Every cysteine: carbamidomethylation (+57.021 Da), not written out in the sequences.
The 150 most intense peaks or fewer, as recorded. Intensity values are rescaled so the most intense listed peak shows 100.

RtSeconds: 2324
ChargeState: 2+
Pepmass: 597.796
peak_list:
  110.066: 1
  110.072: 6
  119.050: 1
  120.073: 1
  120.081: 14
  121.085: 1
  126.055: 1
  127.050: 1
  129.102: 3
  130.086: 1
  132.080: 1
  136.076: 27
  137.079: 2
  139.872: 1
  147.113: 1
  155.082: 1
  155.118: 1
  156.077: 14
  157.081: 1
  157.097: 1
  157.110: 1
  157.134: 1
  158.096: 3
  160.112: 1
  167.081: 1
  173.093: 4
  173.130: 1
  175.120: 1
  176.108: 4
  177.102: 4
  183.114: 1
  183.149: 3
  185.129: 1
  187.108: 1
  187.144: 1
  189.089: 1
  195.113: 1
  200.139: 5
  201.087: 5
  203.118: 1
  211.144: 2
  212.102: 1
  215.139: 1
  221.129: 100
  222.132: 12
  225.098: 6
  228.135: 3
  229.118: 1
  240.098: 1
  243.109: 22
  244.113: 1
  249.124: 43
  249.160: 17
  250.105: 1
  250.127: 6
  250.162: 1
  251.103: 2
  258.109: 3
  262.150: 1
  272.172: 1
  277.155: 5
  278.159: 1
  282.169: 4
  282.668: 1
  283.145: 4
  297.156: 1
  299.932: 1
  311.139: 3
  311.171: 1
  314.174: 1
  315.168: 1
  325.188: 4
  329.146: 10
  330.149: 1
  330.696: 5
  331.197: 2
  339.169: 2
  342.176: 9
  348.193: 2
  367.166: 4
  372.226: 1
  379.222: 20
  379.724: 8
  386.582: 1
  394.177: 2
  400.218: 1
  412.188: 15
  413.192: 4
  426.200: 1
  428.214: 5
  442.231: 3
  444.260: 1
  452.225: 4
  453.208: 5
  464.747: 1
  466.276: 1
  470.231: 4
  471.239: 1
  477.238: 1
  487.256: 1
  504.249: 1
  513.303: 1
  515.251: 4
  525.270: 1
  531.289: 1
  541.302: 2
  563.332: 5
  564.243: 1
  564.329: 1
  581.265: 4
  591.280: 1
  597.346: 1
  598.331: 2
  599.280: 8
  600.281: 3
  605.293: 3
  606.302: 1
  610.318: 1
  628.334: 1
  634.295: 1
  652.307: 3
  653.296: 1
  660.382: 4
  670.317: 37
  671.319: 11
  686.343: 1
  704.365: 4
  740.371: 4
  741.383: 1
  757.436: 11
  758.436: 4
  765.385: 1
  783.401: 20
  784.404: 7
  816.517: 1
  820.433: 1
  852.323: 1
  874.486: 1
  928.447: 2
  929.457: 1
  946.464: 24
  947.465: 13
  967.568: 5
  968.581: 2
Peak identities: 156.077 -> y1 +H; 243.109 -> y2 +S; 342.176 -> y3 +V; 470.231 -> y4 +Q; 670.317 -> y6 +AE; 783.401 -> y7 +I; 946.464 -> y8 +Y; 249.124 -> b2 +TF; 412.188 -> b3 +Y; 525.270 -> b4 +I; 225.098 -> y2-H2O; 452.225 -> y4-H2O; 453.208 -> y4-NH3; 581.265 -> y5-H2O; 652.307 -> y6-H2O; 653.296 -> y6-NH3; 765.385 -> y7-H2O; 928.447 -> y8-H2O; 394.177 -> b3-H2O; 221.129 -> a2; 157.134 -> int. IA-CO; 173.093 -> int. AE-CO; 185.129 -> int. IA; 187.108 -> int. VS; 200.139 -> int. QV-CO; 201.087 -> int. AE; 228.135 -> int. QV; 240.098 -> int. EQ-H2O; 249.160 -> int. YI-CO; 258.109 -> int. EQ; 277.155 -> int. YI; 283.145 -> int. FY-CO; 297.156 -> int. QVS-H2O; 311.139 -> int. FY; 314.174 -> int. IAE; 315.168 -> int. QVS; 329.146 -> int. AEQ; 348.193 -> int. YIA; 428.214 -> int. AEQV; 442.231 -> int. IAEQ; 477.238 -> int. YIAE; 110.072 -> immonium H; 120.081 -> immonium F; 136.076 -> immonium Y; 121.085 -> immonium F iso1; 137.079 -> immonium Y iso1; 157.081 -> y1 iso1; 222.132 -> a2 iso1; 244.113 -> y2 iso1; 250.127 -> b2 iso1; 250.162 -> int. YI-CO iso1; 278.159 -> int. YI iso1; 330.149 -> int. AEQ iso1; 413.192 -> b3 iso1; 471.239 -> y4 iso1; 671.319 -> y6 iso1; 784.404 -> y7 iso1; 929.457 -> y8-H2O iso1; 947.465 -> y8 iso1
Peptide call: TFYIAEQVSH
ID confidence: 99%
Not ruled out: none close
Modifications: none
Elemental formula: C55H79N13O17
Calculated monoisotopic mass: 1193.5717 Da
Bonds covered: 7 of 9
Measured neutral mass: 1193.577 Da
Residues whose order the peaks leave open: T1-F2, A5-E6

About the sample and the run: The sample under study is from Homo sapiens. Dissociation method: HCD.